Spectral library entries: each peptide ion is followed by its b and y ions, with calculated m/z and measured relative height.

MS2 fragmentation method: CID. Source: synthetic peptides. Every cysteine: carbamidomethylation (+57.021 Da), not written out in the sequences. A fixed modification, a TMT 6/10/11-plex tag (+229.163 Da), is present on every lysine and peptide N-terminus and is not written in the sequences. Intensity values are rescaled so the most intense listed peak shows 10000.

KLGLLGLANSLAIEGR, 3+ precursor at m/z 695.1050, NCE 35
232.140 Th / 1300 [y(2)]
294.218 Th / 700 [b(1) 2+]
350.760 Th / 1100 [b(2) 2+]
361.183 Th / 500 [y(3)]
379.270 Th / 4900 [b(3) 2+]
430.235 Th / 100 [y(8) 2+]
435.812 Th / 5400 [b(4) 2+]
474.267 Th / 900 [y(4)]
492.355 Th / 4700 [b(5) 2+]
520.865 Th / 8799 [b(6) 2+]
522.296 Th / 300 [y(10) 2+]
545.304 Th / 2400 [y(5)]
577.407 Th / 10000 [b(7) 2+]
587.428 Th / 700 [b(1)]
612.926 Th / 4600 [b(8) 2+]
658.388 Th / 2000 [y(6)]
663.891 Th / 100 [y(13) 2+]
669.947 Th / 5400 [b(9) 2+]
700.512 Th / 300 [b(2)]
713.463 Th / 4700 [b(10) 2+]
745.420 Th / 2300 [y(7)]
748.943 Th / 200 [y(15) 2+]
757.534 Th / 600 [b(3)]
770.005 Th / 2600 [b(11) 2+]
805.524 Th / 6699 [b(12) 2+]
859.463 Th / 4700 [y(8)]
862.066 Th / 2000 [b(13) 2+]
870.618 Th / 1400 [b(4)]
926.587 Th / 3601 [b(14) 2+]
930.500 Th / 5400 [y(9)]
955.098 Th / 900 [b(15) 2+]
983.702 Th / 900 [b(5)]
1040.723 Th / 700 [b(6)]
1043.584 Th / 1100 [y(10)]
1100.606 Th / 3899 [y(11)]
1153.807 Th / 400 [b(7)]
1213.690 Th / 1300 [y(12)]
1224.844 Th / 400 [b(8)]
1326.774 Th / 200 [y(13)]
1383.795 Th / 400 [y(14)]
1496.880 Th / 300 [y(15)]

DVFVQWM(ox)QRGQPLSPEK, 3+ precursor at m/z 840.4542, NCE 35
345.197 Th / 5000 [b(1)]
376.276 Th / 7500 [y(1)]
444.266 Th / 2500 [b(2)]
591.334 Th / 5000 [b(3)]
602.371 Th / 10000 [y(3)]
689.403 Th / 5000 [y(4)]
690.402 Th / 7500 [b(4)]
802.487 Th / 2500 [y(5)]
810.911 Th / 7500 [b(11) 2+]
899.540 Th / 10000 [y(6)]
915.980 Th / 5000 [b(13) 2+]
959.496 Th / 2500 [b(14) 2+]
965.014 Th / 2500 [y(14) 2+]
1004.540 Th / 2500 [b(6)]
1038.549 Th / 5000 [y(15) 2+]
1072.543 Th / 5000 [b(16) 2+]
1084.620 Th / 2500 [y(8)]
1088.083 Th / 5000 [y(16) 2+]
1151.576 Th / 5000 [b(7)]

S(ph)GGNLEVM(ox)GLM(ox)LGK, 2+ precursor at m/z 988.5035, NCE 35
376.276 Th / 2300 [y(1)]
397.169 Th / 2600 [b(1)]
433.297 Th / 3701 [y(2)]
454.190 Th / 200 [b(2)]
511.211 Th / 800 [b(3)]
546.381 Th / 3301 [y(3)]
555.317 Th / 200 [y(8) 2+]
619.838 Th / 200 [y(9) 2+]
625.254 Th / 2100 [b(4)]
676.380 Th / 500 [y(10) 2+]
693.417 Th / 2900 [y(4)]
733.401 Th / 400 [y(11) 2+]
738.339 Th / 2900 [b(5)]
761.912 Th / 200 [y(12) 2+]
790.423 Th / 700 [y(13) 2+]
806.501 Th / 1300 [y(5)]
863.522 Th / 6401 [y(6)]
867.381 Th / 9399 [b(6)]
966.450 Th / 10000 [b(7)]
1010.558 Th / 3201 [y(7)]
1109.626 Th / 5200 [y(8)]
1113.485 Th / 3101 [b(8)]
1170.506 Th / 700 [b(9)]
1238.669 Th / 2800 [y(9)]
1283.590 Th / 2300 [b(10)]
1351.753 Th / 1600 [y(10)]
1430.626 Th / 1100 [b(11)]
1465.796 Th / 600 [y(11)]
1522.817 Th / 500 [y(12)]
1543.710 Th / 900 [b(12)]
1579.839 Th / 3401 [y(13)]
1600.731 Th / 700 [b(13)]

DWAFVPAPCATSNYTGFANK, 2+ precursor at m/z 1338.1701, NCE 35
490.319 Th / 200 [y(2)]
531.276 Th / 1300 [b(2)]
561.356 Th / 200 [y(3)]
602.314 Th / 2600 [b(3)]
708.424 Th / 100 [y(4)]
749.382 Th / 5698 [b(4)]
765.446 Th / 400 [y(5)]
830.404 Th / 600 [y(13) 2+]
848.450 Th / 7300 [b(5)]
866.493 Th / 600 [y(6)]
914.448 Th / 400 [y(15) 2+]
945.503 Th / 400 [b(6)]
963.983 Th / 300 [y(16) 2+]
1016.540 Th / 1300 [b(7)]
1029.557 Th / 600 [y(7)]
1037.517 Th / 100 [y(17) 2+]
1113.593 Th / 200 [b(8)]
1143.600 Th / 400 [y(8)]
1166.075 Th / 200 [y(19) 2+]
1230.632 Th / 800 [y(9)]
1273.624 Th / 1300 [b(9)]
1402.716 Th / 400 [y(11)]
1445.708 Th / 100 [b(11)]
1532.740 Th / 100 [b(12)]
1562.747 Th / 100 [y(12)]
1646.783 Th / 200 [b(13)]
1659.800 Th / 3101 [y(13)]
1730.837 Th / 400 [y(14)]
1809.847 Th / 700 [b(14)]
1827.890 Th / 10000 [y(15)]
1910.894 Th / 200 [b(15)]
1926.958 Th / 800 [y(16)]

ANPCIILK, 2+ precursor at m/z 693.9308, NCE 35
301.207 Th / 2700 [b(1)]
358.268 Th / 100 [y(4) 2+]
376.276 Th / 4500 [y(1)]
415.250 Th / 5698 [b(2)]
486.809 Th / 500 [y(6) 2+]
489.360 Th / 4099 [y(2)]
512.303 Th / 400 [b(3)]
543.831 Th / 400 [y(7) 2+]
602.444 Th / 3701 [y(3)]
672.334 Th / 1801 [b(4)]
715.528 Th / 1500 [y(4)]
785.418 Th / 2600 [b(5)]
875.559 Th / 800 [y(5)]
898.502 Th / 2900 [b(6)]
972.611 Th / 10000 [y(6)]
1011.586 Th / 2900 [b(7)]
1086.654 Th / 2800 [y(7)]